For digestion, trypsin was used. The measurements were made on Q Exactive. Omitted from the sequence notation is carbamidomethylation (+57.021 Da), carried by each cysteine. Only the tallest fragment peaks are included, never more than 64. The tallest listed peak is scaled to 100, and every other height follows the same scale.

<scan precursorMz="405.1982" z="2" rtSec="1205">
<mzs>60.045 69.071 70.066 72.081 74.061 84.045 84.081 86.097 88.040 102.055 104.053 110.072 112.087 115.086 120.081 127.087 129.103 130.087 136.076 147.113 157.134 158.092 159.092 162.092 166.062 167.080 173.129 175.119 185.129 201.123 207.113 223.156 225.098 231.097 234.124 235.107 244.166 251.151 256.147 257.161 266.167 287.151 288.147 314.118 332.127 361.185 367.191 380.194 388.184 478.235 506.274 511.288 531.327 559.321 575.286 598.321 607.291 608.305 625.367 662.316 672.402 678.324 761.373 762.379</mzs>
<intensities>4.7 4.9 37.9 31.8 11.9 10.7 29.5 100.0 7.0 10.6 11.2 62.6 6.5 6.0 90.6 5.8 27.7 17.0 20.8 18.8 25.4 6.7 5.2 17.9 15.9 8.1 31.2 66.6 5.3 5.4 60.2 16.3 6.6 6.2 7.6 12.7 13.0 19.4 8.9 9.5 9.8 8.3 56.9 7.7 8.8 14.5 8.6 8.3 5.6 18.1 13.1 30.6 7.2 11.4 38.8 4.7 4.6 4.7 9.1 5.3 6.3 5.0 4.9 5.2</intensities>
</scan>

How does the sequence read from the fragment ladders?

Precursor neutral mass is 808.382 Da (m/z 405.1982, charge state 2+).

Take water plus a proton (19.018) as the start and read the y series from the C-terminus:
y1 147.113: +128.095 = K
y2 244.166: +97.053 = P
y4 478.235: +234.069 = perhaps M(+15.99) + S (order unknown)
y5 575.286: +97.051 = P
y6 662.316: +87.030 = S
Interval from the last y ion to the full peptide (MH+): 147.07 = F

What the steps support is FSP<234.069>PK; they leave the rest open.

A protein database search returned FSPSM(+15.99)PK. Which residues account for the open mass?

SM(+15.99) accounts for the 234.069 gap (calc. 234.067).
The peptide's calculated mass is 808.379 Da.

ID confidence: 0.98
Fragment annotation: 60.05 [immonium S] | 70.07 [immonium P] | 84.08 [immonium K-NH3] | 104.05 [immonium M] | 120.08 [immonium F] | 129.10 [y1-H2O] | 130.09 [y1-NH3] | 147.11 [y1] | 207.11 [a2] | 235.11 [b2] | 244.17 [y2] | 256.15 [y5-CH4SO++] | 288.15 [y5++] | 314.12 [internal PSM(+15.99)-H2O] | 332.13 [internal PSM(+15.99)] | 478.24 [y4] | 511.29 [y5-CH4SO] | 575.29 [y5] | 598.32 [y6-CH4SO] | 662.32 [y6]